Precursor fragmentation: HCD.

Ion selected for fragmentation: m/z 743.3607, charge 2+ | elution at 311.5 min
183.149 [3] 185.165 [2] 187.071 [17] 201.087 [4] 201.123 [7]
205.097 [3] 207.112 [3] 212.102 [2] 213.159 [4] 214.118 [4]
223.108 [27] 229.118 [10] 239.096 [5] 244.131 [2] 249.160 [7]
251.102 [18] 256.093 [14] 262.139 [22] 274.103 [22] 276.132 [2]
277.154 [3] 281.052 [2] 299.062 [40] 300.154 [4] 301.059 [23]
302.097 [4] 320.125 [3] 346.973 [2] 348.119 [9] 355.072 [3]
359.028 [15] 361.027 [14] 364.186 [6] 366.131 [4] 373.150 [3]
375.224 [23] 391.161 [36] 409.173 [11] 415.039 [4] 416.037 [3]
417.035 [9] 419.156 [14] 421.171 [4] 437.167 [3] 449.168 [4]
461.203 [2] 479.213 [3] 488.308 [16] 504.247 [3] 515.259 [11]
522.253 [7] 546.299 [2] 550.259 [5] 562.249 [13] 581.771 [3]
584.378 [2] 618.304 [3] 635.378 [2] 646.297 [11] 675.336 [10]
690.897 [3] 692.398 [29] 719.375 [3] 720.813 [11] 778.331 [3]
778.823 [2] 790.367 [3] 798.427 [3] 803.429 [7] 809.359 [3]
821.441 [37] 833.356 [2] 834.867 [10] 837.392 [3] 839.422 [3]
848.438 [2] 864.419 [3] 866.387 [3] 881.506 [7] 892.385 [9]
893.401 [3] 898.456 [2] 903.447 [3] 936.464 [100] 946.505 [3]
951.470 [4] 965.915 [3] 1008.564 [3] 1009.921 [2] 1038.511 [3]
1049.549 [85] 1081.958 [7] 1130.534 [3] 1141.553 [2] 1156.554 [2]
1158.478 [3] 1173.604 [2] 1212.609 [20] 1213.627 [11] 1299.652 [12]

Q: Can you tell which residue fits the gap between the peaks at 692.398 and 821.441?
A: The separation is 129.043, consistent with glutamate (E) at residue mass 129.043.

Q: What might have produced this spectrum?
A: ADSYLDEGFLLDK
Est. probability: 0.99
Lower-ranked matches: -

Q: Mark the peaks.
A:
y8 936.464
y9 1049.549
y7 821.441
y6 692.398
internal SY-28 223.108
y3 375.224
y2 262.139
b3 274.103
y10 1212.609
internal SY 251.102
b2 187.071
y4 488.308
b4-18 419.156
b3-18 256.093
y11 1299.652
a4 409.173
internal LD 229.118
internal DSY-18 348.119
a5 522.253
internal LD-28 201.123
internal YL-28 249.160
y7-18 803.429
internal SYL 364.186
b5 550.259
internal DSY 366.131
internal DEG 302.097
internal DEGF 449.168
internal DSYL 479.213
b4 437.167
internal YL 277.154
internal GF 205.097
y5 635.378
y2-18 244.131

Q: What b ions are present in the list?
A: b2, b3, b4 and b5.

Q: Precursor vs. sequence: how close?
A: The computed m/z is 743.3590; the error is therefore +2.3 ppm.

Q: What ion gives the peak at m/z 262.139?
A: Peak m/z 262.139 -> y2: the last 2 residues (DK), charge 1+.